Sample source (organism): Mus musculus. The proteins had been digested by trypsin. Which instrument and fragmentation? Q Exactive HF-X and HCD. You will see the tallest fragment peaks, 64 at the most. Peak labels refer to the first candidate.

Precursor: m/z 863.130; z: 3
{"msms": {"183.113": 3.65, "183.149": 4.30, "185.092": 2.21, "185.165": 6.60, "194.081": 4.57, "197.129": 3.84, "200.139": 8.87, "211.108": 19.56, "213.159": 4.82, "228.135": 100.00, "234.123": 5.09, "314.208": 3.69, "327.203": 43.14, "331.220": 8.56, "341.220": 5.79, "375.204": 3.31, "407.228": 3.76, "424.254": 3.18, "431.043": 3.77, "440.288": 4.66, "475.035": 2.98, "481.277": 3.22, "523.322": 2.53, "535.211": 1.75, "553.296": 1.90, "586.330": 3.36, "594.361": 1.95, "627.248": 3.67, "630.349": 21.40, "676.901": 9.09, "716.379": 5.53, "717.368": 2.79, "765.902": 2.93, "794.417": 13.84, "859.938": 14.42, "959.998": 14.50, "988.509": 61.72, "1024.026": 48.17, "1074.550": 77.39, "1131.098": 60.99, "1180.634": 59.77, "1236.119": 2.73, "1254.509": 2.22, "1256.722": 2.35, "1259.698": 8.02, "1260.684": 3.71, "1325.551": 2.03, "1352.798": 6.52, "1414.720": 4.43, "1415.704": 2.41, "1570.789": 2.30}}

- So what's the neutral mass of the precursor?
  Subtract 1.00728 from the m/z and multiply the result by 3: 2586.368 Da.

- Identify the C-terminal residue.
  Arginine, R.

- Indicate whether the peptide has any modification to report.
  No, none.

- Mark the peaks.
  331.220 y2 +RR; 1259.698 y10; 630.349 y10²⁺; 716.379 y12²⁺ +GD; 765.902 y13²⁺ +V; 794.417 y14²⁺ +G; 859.938 y15²⁺ +M; 959.998 y17²⁺ +SL; 988.509 y18²⁺ +G; 1024.026 y19²⁺ +A; 1074.550 y20²⁺ +T; 1131.098 y21²⁺ +L; 1180.634 y22²⁺ +V; 228.135 b2 +VQ; 327.203 b3 +V; 440.288 b4 +L; 1414.720 y12-NH3; 211.108 b2-NH3; 523.322 b5-H2O; 594.361 b6-H2O; 200.139 a2; 185.165 internal-VL-CO; 213.159 internal-VL; 314.208 internal-VLT; 341.220 internal-QVL

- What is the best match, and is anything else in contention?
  {"VQVLTAGSLMGVGDMISQQLVERR": "99%"}

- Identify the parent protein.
  Mitochondrial inner membrane protein Mpv17 (Mpv17, P19258), residues 18 to 41.